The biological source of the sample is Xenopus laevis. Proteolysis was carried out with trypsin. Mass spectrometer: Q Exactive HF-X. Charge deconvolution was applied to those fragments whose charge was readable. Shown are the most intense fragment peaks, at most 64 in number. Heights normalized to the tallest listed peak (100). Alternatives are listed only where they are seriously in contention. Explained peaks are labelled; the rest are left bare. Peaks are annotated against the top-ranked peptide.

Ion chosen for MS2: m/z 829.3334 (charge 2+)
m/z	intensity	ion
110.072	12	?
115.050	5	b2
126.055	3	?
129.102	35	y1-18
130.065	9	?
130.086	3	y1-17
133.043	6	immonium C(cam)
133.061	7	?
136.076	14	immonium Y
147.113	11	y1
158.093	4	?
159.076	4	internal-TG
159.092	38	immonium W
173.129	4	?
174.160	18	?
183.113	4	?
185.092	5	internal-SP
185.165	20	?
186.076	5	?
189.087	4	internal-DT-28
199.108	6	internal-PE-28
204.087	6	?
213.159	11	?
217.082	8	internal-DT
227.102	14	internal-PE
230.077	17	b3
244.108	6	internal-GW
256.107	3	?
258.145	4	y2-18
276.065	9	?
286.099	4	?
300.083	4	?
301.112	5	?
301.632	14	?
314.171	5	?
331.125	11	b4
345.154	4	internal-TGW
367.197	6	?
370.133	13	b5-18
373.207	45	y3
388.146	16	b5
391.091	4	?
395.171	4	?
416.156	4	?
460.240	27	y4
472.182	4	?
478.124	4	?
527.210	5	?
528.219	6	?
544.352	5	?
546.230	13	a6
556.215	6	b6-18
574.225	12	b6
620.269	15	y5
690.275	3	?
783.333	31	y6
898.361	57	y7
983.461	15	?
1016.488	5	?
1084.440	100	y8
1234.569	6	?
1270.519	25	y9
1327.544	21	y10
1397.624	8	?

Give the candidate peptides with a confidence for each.
1. GGDTGWWDYC(cam)SPEK - 0.99

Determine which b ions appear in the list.
b2, b3, b4, b5 and b6.

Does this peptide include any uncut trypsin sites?
No.

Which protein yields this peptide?
LOC494811 protein (LOC494811, Q63ZG5), residues 53 to 66 (not unique: other genes encoding it, 1).